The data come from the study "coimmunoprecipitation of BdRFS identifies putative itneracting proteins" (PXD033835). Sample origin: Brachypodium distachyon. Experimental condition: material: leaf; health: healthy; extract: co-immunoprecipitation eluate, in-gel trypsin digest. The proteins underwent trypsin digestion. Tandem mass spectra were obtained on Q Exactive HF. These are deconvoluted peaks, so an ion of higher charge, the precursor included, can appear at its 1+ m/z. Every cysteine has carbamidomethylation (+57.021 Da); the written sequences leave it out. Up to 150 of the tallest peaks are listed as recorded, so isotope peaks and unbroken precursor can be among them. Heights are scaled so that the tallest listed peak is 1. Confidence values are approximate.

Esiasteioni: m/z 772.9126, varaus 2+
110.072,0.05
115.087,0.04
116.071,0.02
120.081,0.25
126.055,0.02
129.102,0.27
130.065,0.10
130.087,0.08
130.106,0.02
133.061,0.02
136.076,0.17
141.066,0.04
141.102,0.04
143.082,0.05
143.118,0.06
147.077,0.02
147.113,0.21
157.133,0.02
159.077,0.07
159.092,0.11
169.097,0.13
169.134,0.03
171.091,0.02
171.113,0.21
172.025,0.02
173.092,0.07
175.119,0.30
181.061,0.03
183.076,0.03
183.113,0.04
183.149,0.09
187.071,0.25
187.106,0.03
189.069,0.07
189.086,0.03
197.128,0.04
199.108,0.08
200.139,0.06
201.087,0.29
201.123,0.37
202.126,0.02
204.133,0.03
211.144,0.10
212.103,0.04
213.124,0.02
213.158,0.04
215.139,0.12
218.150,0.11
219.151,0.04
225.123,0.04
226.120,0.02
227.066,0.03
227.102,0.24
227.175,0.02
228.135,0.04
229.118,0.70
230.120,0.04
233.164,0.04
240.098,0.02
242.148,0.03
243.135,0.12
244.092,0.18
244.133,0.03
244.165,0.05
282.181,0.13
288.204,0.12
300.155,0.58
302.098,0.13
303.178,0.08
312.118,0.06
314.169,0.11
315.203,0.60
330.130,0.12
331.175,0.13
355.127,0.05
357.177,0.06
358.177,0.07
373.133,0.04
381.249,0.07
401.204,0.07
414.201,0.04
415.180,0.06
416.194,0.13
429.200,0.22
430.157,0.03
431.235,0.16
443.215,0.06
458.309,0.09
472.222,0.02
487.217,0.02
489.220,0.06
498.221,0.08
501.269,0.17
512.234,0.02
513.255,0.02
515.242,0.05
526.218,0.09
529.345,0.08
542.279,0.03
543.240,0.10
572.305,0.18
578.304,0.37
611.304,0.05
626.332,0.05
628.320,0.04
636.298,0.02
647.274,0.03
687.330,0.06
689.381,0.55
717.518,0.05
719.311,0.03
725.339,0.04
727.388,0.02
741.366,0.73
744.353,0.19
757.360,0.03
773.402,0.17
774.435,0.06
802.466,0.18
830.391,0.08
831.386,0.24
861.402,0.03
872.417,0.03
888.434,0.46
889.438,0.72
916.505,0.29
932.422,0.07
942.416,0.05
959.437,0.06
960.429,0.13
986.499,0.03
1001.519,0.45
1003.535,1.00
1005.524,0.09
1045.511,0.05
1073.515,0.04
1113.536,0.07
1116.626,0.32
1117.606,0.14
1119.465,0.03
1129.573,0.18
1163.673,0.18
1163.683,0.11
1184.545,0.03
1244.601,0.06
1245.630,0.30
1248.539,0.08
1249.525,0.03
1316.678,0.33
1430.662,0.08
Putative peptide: VEAELSNICAGILR
Est. probability: 90%
Modified residues: only the fixed ones | Calculated mass: 1543.8028 Da | Precursor mass error: +5.1 ppm
Fragment assignments: y_1 at 175.119 | y_2 at 288.204 | y_4 at 458.309 | y_5 at 529.345 | y_6 at 689.381 | y_7 at 802.466 | y_8 at 916.505 | y_9 at 1003.535 | y_10 at 1116.626 | b_2 at 229.118 | b_3 at 300.155 | b_4 at 429.200 | b_5 at 542.279 | y_9-NH3 at 986.499 | b_6-H2O at 611.304 | b_7-H2O at 725.339 | a_2 at 201.123 | a_4 at 401.204 | int AGI at 242.148 | int EAE-H2O at 312.118 | int AEL at 314.169 | int EAE at 330.130 | int EAEL at 443.215 | a_2 13C at 202.126 | b_2 13C at 230.120